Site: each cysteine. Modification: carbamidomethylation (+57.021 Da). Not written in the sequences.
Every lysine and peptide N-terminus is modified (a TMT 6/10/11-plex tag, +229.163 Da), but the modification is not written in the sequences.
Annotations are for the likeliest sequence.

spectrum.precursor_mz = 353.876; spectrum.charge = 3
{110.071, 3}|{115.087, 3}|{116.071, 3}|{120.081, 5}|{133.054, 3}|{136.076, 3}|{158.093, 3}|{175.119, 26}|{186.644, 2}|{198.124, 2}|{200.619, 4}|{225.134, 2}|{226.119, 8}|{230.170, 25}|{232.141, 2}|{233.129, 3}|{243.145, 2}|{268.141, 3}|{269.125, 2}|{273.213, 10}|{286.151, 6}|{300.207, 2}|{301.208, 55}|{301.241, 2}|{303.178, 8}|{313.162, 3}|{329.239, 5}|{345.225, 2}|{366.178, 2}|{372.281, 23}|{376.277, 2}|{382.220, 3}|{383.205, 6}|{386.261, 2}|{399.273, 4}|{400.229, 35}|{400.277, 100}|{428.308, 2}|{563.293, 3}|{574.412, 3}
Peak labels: 175.119 [y1], 303.178 [y2], 400.229 [y3], 200.619 [y3^2], 563.293 [y4], 301.208 [b1], 400.277 [b2], 158.093 [y1-NH3], 286.151 [y2-NH3], 382.220 [y3-H2O], 383.205 [y3-NH3], 273.213 [a1], 372.281 [a2], 198.124 [internal PQ-CO], 226.119 [internal PQ], 136.076 [immonium Y], 230.170 [intact tag]
Putative IDs:
1. AVPYPQR 0.98
Modifications: only the fixed ones; Chemical formula: C46[13C]4H79N12[15N]O12; Calculated mass: 1058.6076 Da; Bonds covered: 6 of 6; Neutral mass: 1058.606 Da; Residues the ladder does not order: none

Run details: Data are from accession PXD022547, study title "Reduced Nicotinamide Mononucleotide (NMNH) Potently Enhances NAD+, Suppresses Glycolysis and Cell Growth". The sample under study is from Homo sapiens. Conditions of this sample: material: cultured cells. Digestion protease: trypsin. Mass spectrometer: Orbitrap Fusion Lumos. Fragmentation method: HCD.